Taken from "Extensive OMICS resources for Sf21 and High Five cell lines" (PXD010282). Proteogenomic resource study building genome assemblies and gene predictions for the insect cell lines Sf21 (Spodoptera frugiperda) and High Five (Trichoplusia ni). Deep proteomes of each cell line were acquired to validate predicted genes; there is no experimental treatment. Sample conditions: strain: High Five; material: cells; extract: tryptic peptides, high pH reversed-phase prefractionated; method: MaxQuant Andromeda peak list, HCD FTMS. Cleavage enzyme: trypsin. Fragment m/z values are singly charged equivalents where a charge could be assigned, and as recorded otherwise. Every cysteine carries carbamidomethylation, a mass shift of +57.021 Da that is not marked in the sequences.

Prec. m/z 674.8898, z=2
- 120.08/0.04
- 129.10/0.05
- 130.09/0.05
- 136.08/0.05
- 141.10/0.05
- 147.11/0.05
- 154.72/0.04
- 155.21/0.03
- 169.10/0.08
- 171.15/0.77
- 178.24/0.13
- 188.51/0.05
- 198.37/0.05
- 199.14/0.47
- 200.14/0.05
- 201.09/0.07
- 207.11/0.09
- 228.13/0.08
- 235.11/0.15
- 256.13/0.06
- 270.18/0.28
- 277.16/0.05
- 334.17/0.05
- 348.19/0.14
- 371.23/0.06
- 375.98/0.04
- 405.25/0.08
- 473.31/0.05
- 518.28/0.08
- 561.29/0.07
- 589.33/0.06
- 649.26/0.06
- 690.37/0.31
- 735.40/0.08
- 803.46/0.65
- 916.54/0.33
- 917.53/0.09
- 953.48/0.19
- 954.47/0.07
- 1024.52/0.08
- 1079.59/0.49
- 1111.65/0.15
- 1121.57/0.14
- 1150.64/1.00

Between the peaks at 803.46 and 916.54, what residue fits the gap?
The step is 113.08; leucine or isoleucine (L/I) has residue mass 113.08 and matches it.

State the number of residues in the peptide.
Number of residues: 12.

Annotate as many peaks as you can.
- 129.10: y(1)-H2O
- 130.09: y(1)-NH3
- 136.08: imm Y
- 147.11: y(1)
- 171.15: a(2)
- 199.14: b(2)
- 201.09: internal-AE
- 207.11: internal-AY-CO
- 235.11: internal-AY
- 270.18: b(3)
- 277.16: internal-YL
- 334.17: internal-VAY
- 348.19: internal-AYL
- 371.23: y(3)-H2O
- 518.28: y(4)
- 589.33: y(5)
- 690.37: y(6)
- 803.46: y(7)
- 916.54: y(8)
- 1079.59: y(9)
- 1150.64: y(10)

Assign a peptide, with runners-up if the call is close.
1) VVAYLLTAEELK (0.99)